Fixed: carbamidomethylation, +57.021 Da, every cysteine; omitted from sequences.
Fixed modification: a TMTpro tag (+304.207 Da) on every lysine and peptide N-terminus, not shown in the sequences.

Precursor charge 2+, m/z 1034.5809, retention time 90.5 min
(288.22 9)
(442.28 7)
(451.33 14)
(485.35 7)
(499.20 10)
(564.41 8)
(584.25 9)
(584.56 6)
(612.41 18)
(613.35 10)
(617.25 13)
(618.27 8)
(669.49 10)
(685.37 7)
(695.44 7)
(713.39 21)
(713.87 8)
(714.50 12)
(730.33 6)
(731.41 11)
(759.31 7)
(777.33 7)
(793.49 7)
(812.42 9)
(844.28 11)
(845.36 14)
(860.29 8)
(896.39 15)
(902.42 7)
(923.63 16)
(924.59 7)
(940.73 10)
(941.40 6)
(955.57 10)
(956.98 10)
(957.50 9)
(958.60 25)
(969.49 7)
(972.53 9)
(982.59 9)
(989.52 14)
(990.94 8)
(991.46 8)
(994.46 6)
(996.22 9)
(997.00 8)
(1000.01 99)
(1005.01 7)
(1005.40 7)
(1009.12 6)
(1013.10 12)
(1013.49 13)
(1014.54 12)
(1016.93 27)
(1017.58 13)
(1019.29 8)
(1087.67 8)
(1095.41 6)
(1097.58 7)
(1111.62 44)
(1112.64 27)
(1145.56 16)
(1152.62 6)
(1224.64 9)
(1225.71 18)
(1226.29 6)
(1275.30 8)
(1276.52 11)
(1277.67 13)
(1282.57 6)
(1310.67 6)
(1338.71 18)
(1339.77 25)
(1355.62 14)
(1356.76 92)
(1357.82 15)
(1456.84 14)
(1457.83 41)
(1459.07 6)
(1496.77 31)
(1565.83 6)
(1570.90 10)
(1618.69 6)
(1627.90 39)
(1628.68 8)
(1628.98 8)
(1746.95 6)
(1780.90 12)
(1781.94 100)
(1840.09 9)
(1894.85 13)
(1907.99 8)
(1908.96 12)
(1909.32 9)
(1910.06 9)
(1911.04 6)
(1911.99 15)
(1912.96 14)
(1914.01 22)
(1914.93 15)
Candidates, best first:
#1 HGLTPILCIGEGLDIR: 90%
Modified residues: only the fixed ones; Elemental formula: C85[13C]7H155N23[15N]2O26S; Theoretical neutral mass: 2067.1471 Da; Precursor error: +0.1 ppm; Matched intensity: 14%; Cleavages seen: 7 of 15; Source protein: Triosephosphate isomerase (tpiA, A0A291Q5X7); Taxon: Streptomyces formicae; Measured neutral mass: 2067.147 Da; Order not shown by the fragments: P5-I6, L7-I9, G10-D14, I15-R16
Fragment matches: [(713.39, "b4"), (612.41, "b3"), (1338.71, "y12-NH3"), (1145.56, "y10"), (923.63, "b6"), (1456.84, "y13"), (1355.62, "y12"), (1780.90, "b14"), (499.20, "b2"), (669.49, "y12-H2O^2"), (288.22, "y2"), (564.41, "y10-H2O^2"), (695.44, "b4-H2O"), (442.28, "b1"), (793.49, "b5-NH3"), (759.31, "y7"), (924.59, "b6 iso1")]

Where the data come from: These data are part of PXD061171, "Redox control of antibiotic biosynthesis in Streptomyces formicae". Species of origin: Streptomyces formicae. Sample conditions: material: whole-cell biomass; medium: SFM agar; time: 5 days growth. The proteins underwent trypsin digestion. Fragmentation was carried out by CID, with Orbitrap Eclipse as the instrument. Low-resolution MS/MS; allow 0.5 m/z on fragment masses.